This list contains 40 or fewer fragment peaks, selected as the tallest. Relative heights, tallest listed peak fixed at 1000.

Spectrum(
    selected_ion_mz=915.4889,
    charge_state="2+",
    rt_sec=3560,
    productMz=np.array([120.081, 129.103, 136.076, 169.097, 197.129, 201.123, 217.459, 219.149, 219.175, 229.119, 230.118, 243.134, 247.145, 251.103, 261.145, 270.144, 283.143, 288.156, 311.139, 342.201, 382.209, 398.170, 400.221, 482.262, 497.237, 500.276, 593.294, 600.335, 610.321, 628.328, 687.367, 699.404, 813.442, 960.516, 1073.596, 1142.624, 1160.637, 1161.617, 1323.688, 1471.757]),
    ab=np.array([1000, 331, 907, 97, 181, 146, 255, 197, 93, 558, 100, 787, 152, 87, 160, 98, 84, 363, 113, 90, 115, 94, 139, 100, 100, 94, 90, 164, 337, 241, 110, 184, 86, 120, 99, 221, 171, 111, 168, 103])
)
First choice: KAGTELVNFLSYFVEL (confidence 99%)
PTMs: none
Formula: C87H132N18O25
Calculated mass: 1828.9611 Da
Error: +1.2 ppm
Explained intensity: 66%
Bonds covered: 8 of 15
Species: Homo sapiens
Precursor neutral mass: 1828.963 Da
Cleavage: one end was not made by the enzyme
Order not shown by the fragments: K1-L6, F13-V14, E15-L16
Annotated peaks: 261.145 y2 | 600.335 b6 | 699.404 b7 | 813.442 b8 | 960.516 b9 | 1073.596 b10 | 1160.637 b11 | 1323.688 b12 | 243.134 y2-H2O | 342.201 y3-H2O | 1142.624 b11-H2O | 201.123 LS internal | 219.149 FV-CO internal | 229.119 VE internal | 247.145 FV internal | 251.103 SY internal | 283.143 YF-CO internal | 311.139 YF internal | 398.170 SYF internal | 497.237 SYFV internal | 120.081 imm. F | 136.076 imm. Y

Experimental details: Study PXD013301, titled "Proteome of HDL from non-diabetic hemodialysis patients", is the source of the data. Taxonomy: Homo sapiens. Recorded for this sample: material: HDL from plasma; clinical group: hemodialysis, non-diabetic. Digestion: trypsin. What were the spectra measured on? Q Exactive.